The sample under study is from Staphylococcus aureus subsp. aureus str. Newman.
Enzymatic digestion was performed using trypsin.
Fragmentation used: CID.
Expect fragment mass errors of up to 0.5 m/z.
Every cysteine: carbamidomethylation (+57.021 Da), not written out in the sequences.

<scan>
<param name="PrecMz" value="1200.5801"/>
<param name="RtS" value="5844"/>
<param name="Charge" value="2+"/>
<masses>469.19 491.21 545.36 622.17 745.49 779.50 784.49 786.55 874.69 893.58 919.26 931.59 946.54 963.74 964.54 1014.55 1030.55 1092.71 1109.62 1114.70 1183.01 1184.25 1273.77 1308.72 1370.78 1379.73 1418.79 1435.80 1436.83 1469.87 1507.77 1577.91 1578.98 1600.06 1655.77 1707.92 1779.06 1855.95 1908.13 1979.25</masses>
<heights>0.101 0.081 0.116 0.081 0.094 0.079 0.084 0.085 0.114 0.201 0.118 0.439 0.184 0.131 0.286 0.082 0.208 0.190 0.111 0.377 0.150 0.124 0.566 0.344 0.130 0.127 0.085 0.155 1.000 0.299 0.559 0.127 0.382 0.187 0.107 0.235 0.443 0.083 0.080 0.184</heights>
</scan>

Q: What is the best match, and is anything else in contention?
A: GDK[Label:13C(6)15N(2)]IAEAEAAGADYVGEAEYVQK[Label:13C(6)15N(2)] (firm)

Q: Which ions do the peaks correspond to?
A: 545.36 -> y4, 745.49 -> y6, 874.69 -> y7, 893.58 -> b9, 931.59 -> y8, 946.54 -> b10-H2O, 964.54 -> b10, 1030.55 -> y9, 1092.71 -> b12, 1114.70 -> y21++, 1308.72 -> y11, 1370.78 -> b14, 1379.73 -> y12, 1418.79 -> y13-H2O, 1436.83 -> y13, 1469.87 -> b15, 1507.77 -> y14, 1578.98 -> y15, 1655.77 -> b17, 1707.92 -> y16, 1779.06 -> y17, 1855.95 -> b19, 1908.13 -> y18

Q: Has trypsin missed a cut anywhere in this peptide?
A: No missed sites.